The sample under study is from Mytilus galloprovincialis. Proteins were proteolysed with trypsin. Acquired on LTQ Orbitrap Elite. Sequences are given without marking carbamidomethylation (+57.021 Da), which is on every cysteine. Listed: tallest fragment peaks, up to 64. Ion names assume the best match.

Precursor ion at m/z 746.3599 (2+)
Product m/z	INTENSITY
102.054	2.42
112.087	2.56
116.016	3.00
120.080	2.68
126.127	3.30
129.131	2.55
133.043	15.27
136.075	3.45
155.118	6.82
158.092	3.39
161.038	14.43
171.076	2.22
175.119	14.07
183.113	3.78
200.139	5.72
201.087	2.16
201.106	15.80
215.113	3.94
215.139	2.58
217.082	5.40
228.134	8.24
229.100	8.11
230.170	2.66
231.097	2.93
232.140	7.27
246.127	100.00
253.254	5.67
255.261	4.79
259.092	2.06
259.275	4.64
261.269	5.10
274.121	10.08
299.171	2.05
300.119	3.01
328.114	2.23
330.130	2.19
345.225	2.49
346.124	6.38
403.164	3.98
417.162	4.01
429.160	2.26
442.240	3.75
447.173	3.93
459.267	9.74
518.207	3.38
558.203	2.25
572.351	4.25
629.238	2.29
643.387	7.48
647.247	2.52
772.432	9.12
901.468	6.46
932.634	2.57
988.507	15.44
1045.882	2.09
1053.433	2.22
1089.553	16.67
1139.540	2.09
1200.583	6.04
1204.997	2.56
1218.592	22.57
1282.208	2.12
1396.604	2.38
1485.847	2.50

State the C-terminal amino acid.
Arginine, R.

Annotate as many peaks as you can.
175.119 is y1, 232.140 is y2, 345.225 is y3, 459.267 is y4, 572.351 is y5, 643.387 is y6, 772.432 is y7, 901.468 is y8, 988.507 is y9, 1089.553 is y10, 1218.592 is y11, 274.121 is b2, 403.164 is b3, 158.092 is y1-NH3, 215.113 is y2-NH3, 442.240 is y4-NH3, 1200.583 is y11-H2O, 133.043 is a1, 246.127 is a2, 200.139 is int. IN-CO, 201.087 is int. EA, 217.082 is int. SE, 228.134 is int. IN, 231.097 is int. ET, 259.092 is int. EE, 299.171 is int. AIN, 328.114 is int. SEE-H2O, 330.130 is int. EEA, 346.124 is int. SEE, 417.162 is int. SEEA, 447.173 is int. ETSE, 102.054 is immonium E, 112.087 is immonium R-NH3

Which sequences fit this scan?
CIETSEEAINIGR
Conf.: almost certain, 99%

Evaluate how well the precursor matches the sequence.
That is an error of +1.2 ppm, since the calculated m/z is 746.3590.

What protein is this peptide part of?
Stress-induced-phosphoprotein 1 (MGAL_10B006565, A0A8B6HJH3), residues 295 to 307.

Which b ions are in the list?
b2 and b3.

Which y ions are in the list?
y1, y2, y3, y4, y5, y6, y7, y8, y9, y10 and y11.